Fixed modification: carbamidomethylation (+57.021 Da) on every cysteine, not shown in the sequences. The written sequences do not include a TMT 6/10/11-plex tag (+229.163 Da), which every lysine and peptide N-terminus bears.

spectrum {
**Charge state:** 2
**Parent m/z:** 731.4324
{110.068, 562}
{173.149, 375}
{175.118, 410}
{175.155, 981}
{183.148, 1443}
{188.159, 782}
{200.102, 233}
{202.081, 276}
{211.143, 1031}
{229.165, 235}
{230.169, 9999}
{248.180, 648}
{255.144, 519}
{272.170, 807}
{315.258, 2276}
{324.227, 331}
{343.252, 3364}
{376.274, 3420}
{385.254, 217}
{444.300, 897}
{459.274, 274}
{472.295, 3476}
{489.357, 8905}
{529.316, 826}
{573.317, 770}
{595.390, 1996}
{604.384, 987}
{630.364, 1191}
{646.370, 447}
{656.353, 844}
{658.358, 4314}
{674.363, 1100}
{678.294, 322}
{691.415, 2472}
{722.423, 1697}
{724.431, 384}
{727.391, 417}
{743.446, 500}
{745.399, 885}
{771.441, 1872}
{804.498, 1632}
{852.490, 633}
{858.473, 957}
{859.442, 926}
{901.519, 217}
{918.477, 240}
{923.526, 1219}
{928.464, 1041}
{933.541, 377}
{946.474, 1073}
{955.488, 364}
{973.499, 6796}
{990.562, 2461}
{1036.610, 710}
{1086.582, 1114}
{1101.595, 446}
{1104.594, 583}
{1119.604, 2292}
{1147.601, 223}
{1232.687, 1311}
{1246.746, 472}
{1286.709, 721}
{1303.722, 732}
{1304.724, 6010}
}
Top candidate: LEGEISDLK - 99%
Mods: only the fixed ones | Formula: C59[13C]8H114N12[15N]2O21 | Theoretical neutral mass: 1460.8492 Da | Precursor mass error: +0.7 ppm | Cleavages seen: 8 of 8 | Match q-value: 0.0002 | Source protein: Myosin motor domain-containing protein (NEMVEDRAFT_v1g60683, A7RUF8) | Species: Nematostella vectensis | Observed mass: 1460.850 Da | Residues the ladder does not order: none
Interpreted peaks: 376.274 (y1); 489.357 (y2); 604.384 (y3); 691.415 (y4); 804.498 (y5); 933.541 (y6); 990.562 (y7); 1119.604 (y8); 343.252 (b1); 472.295 (b2); 529.316 (b3); 658.358 (b4); 771.441 (b5); 858.473 (b6); 973.499 (b7); 1086.582 (b8); 1101.595 (y8-H2O); 955.488 (b7-H2O); 315.258 (a1); 444.300 (a2); 630.364 (a4); 743.446 (a5); 722.423 (p-H2O^2); 230.169 (tag ion)

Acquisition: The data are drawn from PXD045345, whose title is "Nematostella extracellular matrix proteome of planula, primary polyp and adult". This sample is of Nematostella vectensis origin. Recorded for this sample: material: decellularized mesoglea (extracellular matrix). Peptides were produced with trypsin as the protease. Tandem mass spectra were obtained on Q Exactive.